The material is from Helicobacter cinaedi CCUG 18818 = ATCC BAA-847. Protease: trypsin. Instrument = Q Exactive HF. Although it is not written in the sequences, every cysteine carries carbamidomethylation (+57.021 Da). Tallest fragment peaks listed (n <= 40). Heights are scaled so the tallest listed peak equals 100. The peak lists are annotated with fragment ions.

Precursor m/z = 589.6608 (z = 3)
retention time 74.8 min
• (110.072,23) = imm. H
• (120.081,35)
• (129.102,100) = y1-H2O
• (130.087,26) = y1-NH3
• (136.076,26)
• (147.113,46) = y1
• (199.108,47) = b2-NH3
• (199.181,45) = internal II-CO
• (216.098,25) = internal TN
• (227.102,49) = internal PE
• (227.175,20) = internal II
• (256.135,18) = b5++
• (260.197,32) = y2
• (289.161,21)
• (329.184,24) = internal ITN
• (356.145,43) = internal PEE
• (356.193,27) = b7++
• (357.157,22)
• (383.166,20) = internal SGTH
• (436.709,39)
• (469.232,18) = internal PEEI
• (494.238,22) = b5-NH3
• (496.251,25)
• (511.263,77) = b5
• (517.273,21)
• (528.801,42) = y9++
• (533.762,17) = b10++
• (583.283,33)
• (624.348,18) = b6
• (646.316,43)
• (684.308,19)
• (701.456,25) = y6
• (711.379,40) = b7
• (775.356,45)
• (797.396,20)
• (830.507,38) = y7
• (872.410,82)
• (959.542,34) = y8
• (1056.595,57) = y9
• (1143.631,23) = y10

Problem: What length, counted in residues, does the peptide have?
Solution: It contains 16 residues.

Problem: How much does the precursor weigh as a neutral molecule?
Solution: First m/z − 1.00728, then × 3: 1765.961 Da.

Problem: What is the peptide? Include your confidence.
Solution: KSGTHLSPEEITNIIK (confidence 0.99)

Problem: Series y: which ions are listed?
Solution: y1, y2, y6, y7, y8, y9 and y10.

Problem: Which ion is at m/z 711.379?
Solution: Assignment for m/z 711.379: b7, i.e. the first 7 residues (KSGTHLS), charge 1+.